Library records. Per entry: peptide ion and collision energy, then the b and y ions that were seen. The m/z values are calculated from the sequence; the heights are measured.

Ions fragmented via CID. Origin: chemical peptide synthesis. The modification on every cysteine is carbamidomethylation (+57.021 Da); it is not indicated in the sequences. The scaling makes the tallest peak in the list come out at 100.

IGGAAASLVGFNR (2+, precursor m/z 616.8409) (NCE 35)
175.119 3 y1
228.134 1 b3
289.162 10 y2
299.171 4 b4
353.206 2 y6++
370.208 11 b5
396.722 6 y7++
432.240 3 y8++
436.230 26 y3
441.246 17 b6
467.759 4 y9++
493.252 100 y4
503.277 12 y10++
528.278 18 b7
531.788 5 y11++
560.299 21 y12++
592.320 75 y5
641.362 20 b8
705.404 26 y6
740.430 49 b9
792.436 63 y7
797.452 13 b10
863.473 49 y8
934.510 15 y9
944.520 11 b11
1005.548 2 y10
1058.563 6 b12

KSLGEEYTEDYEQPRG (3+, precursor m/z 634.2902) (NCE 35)
229.130 2 y4++
232.140 1 y2
258.145 2 b5++
293.651 4 y5++
329.218 67 b3
375.182 9 y6++
386.240 2 b4
432.696 8 y7++
454.722 9 b8++
457.252 50 y4
497.217 10 y8++
515.282 8 b5
519.243 15 b9++
547.741 6 y9++
576.756 23 b10++
586.294 55 y5
644.325 12 b6
658.288 26 b11++
693.794 2 y11++
722.809 56 b12++
749.358 21 y6
758.315 1 y12++
786.826 100 y13++
807.388 9 b7
835.365 5 b14++
843.368 1 y14++
864.385 24 y7
886.884 2 y15++
908.436 12 b8
913.416 2 b15++
993.427 6 y8
1037.479 10 b9
1094.475 1 y9
1152.505 10 b10
1315.569 5 b11
1444.611 2 b12

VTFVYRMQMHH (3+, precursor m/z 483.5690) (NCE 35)
156.077 2 y1
201.123 7 b2
420.192 1 y6++
447.260 2 b4
501.723 8 y7++
551.258 8 y8++
552.235 7 y4
624.792 100 y9++
647.315 2 b10++
675.316 17 y10++

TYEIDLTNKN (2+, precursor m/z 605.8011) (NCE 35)
261.156 8 y2
265.118 54 b2
352.682 2 y6++
375.199 16 y3
394.161 53 b3
473.746 9 y8++
476.246 35 y4
507.245 41 b4
539.774 28 b9++
555.277 10 y9++
589.330 40 y5
622.272 13 b5
704.357 91 y6
735.356 37 b6
817.441 62 y7
836.404 11 b7
946.484 100 y8
950.447 15 b8
1078.542 65 b9

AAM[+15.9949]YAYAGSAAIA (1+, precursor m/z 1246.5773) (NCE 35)
687.281 2 b6
723.367 2 y8
758.318 6 b7
815.339 4 b8
902.371 4 b9
973.408 13 b10
1044.446 50 b11
1104.503 2 y11
1157.530 100 b12

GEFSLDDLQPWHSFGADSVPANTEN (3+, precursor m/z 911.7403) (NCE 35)
645.284 47 y6
744.352 1 y7
830.376 5 b14++
831.384 3 y8
864.884 29 y16++
877.394 3 b8
894.405 5 b16++
928.914 1 y17++
946.411 2 y9
951.918 2 b17++
995.434 4 b18++
1005.452 11 b9
1017.448 1 y10
1044.969 100 b19++
1074.470 2 y11
1093.495 1 b20++
1100.483 1 y20++
1129.013 4 b21++
1186.035 6 b22++
1200.541 1 y22++
1236.559 5 b23++
1301.080 21 b24++

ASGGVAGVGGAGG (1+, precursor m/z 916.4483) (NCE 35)
417.209 5 y6
443.225 3 b6
474.231 30 y7
500.246 10 b7
545.268 39 y8
599.315 55 b8
656.336 15 b9
701.358 10 y10
713.358 12 b10
758.379 30 y11
784.395 100 b11
841.416 27 b12
845.411 8 y12

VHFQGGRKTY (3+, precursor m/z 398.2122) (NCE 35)
182.081 3 y1
237.135 32 b2
283.129 2 y2
341.188 2 y6++
384.203 3 b3
405.217 2 y7++
455.754 6 b8++
478.751 100 y8++
506.278 4 b9++
547.281 32 y9++
681.368 5 y6

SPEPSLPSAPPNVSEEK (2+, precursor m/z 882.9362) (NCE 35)
314.135 2 b3
492.230 3 y4
498.219 1 b5
577.788 4 y11++
591.298 1 y5
611.304 21 b6
634.330 2 y12++
726.372 32 y14++
790.894 5 y15++
795.388 2 b8
802.394 2 y7
839.420 1 y16++
866.425 15 b9
899.447 47 y8
970.484 6 y9
1057.516 3 y10
1154.569 100 y11
1267.653 3 y12
1273.642 3 b13
1451.738 9 y14
1489.717 2 b15
1618.760 1 b16